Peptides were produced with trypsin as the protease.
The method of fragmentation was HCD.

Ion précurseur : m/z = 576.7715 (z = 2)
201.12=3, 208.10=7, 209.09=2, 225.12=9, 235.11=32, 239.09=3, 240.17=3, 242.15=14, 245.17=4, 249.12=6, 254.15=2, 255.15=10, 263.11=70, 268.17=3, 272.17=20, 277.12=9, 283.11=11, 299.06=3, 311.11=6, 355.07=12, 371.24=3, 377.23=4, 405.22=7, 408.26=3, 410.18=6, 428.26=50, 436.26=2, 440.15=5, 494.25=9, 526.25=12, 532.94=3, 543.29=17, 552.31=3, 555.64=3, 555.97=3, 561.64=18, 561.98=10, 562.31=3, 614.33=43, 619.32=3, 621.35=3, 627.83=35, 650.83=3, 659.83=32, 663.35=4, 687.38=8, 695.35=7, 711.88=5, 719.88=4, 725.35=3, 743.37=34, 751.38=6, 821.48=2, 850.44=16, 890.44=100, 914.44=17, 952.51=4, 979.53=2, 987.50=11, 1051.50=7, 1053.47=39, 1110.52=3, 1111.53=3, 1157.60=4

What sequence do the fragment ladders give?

From precursor m/z 576.7715 and charge 2+, the neutral mass comes to 1151.528 Da.

Beginning at water plus a proton (19.018), read the y ions from the C-terminus:
y2 272.17: +253.15 = a gap that could be P + R
y3 371.24: +99.07 = V
y4 428.26: +57.02 = G
y5 543.29: +115.03 = D
y6 614.33: +71.04 = A
y7 743.37: +129.04 = E
y8 890.44: +147.07 = F
y9 1053.47: +163.03 = M(+31.99)
Delta mass, final y ion to intact peptide (MH+): 99.07 = V

The b ladder begins at 1.007 (a proton) and is read from the N-terminus:
b2 263.11: +262.10 = a gap that could be D + F
b3 410.18: +147.07 = F

That gives VM(+31.99)FEADGV{253.15}; these steps do not settle the rest.

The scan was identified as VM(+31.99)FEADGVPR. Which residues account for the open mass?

- PR: calculated 253.154, observed 253.15
Its calculated mass is 1151.528 Da, and the precursor gives 1151.528.

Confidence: fairly high
Peak assignments:
m/z 890.44: y8
m/z 263.11: b2
m/z 428.26: y4
m/z 614.33: y6
m/z 1053.47: y9
m/z 743.37: y7
m/z 235.11: a2
m/z 272.17: y2
m/z 543.29: y5
m/z 283.11: internal M(+31.99)F-CO
m/z 255.15: y2-NH3
m/z 277.12: internal FE
m/z 311.11: internal M(+31.99)F
m/z 249.12: internal FE-CO
m/z 410.18: b3
m/z 440.15: internal M(+31.99)FE
m/z 725.35: y7-H2O
m/z 371.24: y3
m/z 254.15: internal GVP